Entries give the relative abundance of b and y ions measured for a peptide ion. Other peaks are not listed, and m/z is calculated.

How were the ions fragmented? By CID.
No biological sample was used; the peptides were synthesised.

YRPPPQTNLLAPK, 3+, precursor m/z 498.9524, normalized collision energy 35
1. (244.166, 18) = y2
2. (257.642, 14) = b4++
3. (306.169, 7) = b5++
4. (315.203, 29) = y3
5. (320.172, 39) = b2
6. (370.198, 57) = b6++
7. (378.734, 11) = y7++
8. (417.224, 4) = b3
9. (420.722, 25) = b7++
10. (428.287, 29) = y4
11. (442.764, 4) = y8++
12. (477.743, 18) = b8++
13. (534.285, 18) = b9++
14. (541.371, 14) = y5
15. (588.343, 36) = y11++
16. (590.827, 54) = b10++
17. (626.346, 100) = b11++
18. (655.414, 29) = y6
19. (739.389, 11) = b6
20. (756.461, 39) = y7
21. (884.520, 4) = y8

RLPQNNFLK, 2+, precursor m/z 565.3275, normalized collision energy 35
1. (248.156, 1) = b4++
2. (260.197, 20) = y2
3. (261.158, 2) = y4++
4. (270.192, 25) = b2
5. (305.177, 3) = b5++
6. (362.198, 30) = b6++
7. (367.245, 2) = b3
8. (407.265, 10) = y3
9. (430.735, 3) = y7++
10. (435.733, 76) = b7++
11. (487.277, 2) = y8++
12. (492.275, 9) = b8++
13. (495.304, 22) = b4
14. (521.308, 8) = y4
15. (609.347, 16) = b5
16. (635.351, 7) = y5
17. (723.390, 62) = b6
18. (763.410, 1) = y6
19. (860.462, 25) = y7
20. (870.458, 98) = b7
21. (973.547, 7) = y8
22. (983.542, 100) = b8

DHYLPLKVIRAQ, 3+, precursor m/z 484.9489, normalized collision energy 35
1. (147.076, 6) = y1
2. (187.611, 2) = y3++
3. (218.114, 3) = y2
4. (244.153, 8) = y4++
5. (253.093, 30) = b2
6. (265.124, 1) = b4++
7. (293.687, 9) = y5++
8. (313.650, 3) = b5++
9. (357.735, 19) = y6++
10. (370.192, 4) = b6++
11. (374.215, 9) = y3
12. (414.277, 4) = y7++
13. (416.156, 12) = b3
14. (434.240, 6) = b7++
15. (462.803, 29) = y8++
16. (487.299, 3) = y4
17. (519.345, 12) = y9++
18. (529.241, 19) = b4
19. (540.316, 3) = b9++
20. (586.367, 75) = y5
21. (600.877, 100) = y10++
22. (618.367, 2) = b10++
23. (626.293, 9) = b5
24. (653.885, 29) = b11++
25. (669.406, 3) = y11++
26. (714.462, 15) = y6
27. (739.377, 21) = b6
28. (827.546, 1) = y7
29. (867.472, 4) = b7
30. (924.599, 3) = y8

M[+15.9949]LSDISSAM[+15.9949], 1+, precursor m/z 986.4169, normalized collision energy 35
1. (324.122, 2) = y3
2. (348.159, 3) = b3
3. (411.154, 14) = y4
4. (463.186, 22) = b4
5. (524.238, 15) = y5
6. (576.270, 55) = b5
7. (639.265, 11) = y6
8. (663.302, 24) = b6
9. (726.297, 23) = y7
10. (750.334, 24) = b7
11. (821.371, 100) = b8
12. (839.382, 3) = y8

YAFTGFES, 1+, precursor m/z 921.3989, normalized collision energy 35
1. (382.161, 2) = y3
2. (439.182, 3) = y4
3. (483.224, 9) = b4
4. (540.230, 36) = y5
5. (687.298, 98) = y6
6. (758.336, 2) = y7
7. (816.356, 100) = b7

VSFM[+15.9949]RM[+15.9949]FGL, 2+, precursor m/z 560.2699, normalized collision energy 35
1. (187.108, 3) = b2
2. (189.123, 6) = y2
3. (334.176, 1) = b3
4. (336.192, 5) = y3
5. (392.678, 4) = b6++
6. (393.685, 2) = y6++
7. (466.212, 31) = b7++
8. (467.220, 100) = y7++
9. (481.212, 32) = b4
10. (483.227, 9) = y4
11. (494.723, 36) = b8++
12. (510.736, 39) = y8++
13. (637.313, 5) = b5
14. (639.328, 15) = y5
15. (784.348, 15) = b6
16. (786.364, 17) = y6
17. (931.416, 16) = b7
18. (933.432, 16) = y7
19. (988.438, 4) = b8
20. (1020.464, 6) = y8

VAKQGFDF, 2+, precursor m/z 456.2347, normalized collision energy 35
1. (166.086, 20) = y1
2. (171.113, 24) = b2
3. (281.113, 23) = y2
4. (299.208, 3) = b3
5. (371.182, 1) = y6++
6. (373.695, 40) = b7++
7. (406.701, 3) = y7++
8. (427.266, 8) = b4
9. (428.182, 8) = y3
10. (484.288, 4) = b5
11. (485.203, 4) = y4
12. (613.262, 16) = y5
13. (631.356, 24) = b6
14. (741.357, 100) = y6
15. (746.383, 35) = b7
16. (812.394, 35) = y7

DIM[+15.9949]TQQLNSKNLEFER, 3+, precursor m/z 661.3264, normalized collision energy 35
1. (229.118, 4) = b2
2. (376.154, 10) = b3
3. (451.230, 7) = y3
4. (468.251, 3) = y7++
5. (477.201, 3) = b4
6. (511.767, 7) = y8++
7. (568.788, 11) = y9++
8. (580.273, 18) = y4
9. (588.290, 3) = b10++
10. (605.260, 4) = b5
11. (625.330, 11) = y10++
12. (645.311, 6) = b11++
13. (689.360, 13) = y11++
14. (693.357, 12) = y5
15. (701.853, 18) = b12++
16. (733.319, 4) = b6
17. (753.389, 13) = y12++
18. (766.375, 6) = b13++
19. (803.913, 58) = y13++
20. (807.400, 7) = y6
21. (846.403, 9) = b7
22. (877.431, 100) = y14++
23. (904.430, 2) = b15++
24. (960.445, 3) = b8
25. (1047.478, 2) = b9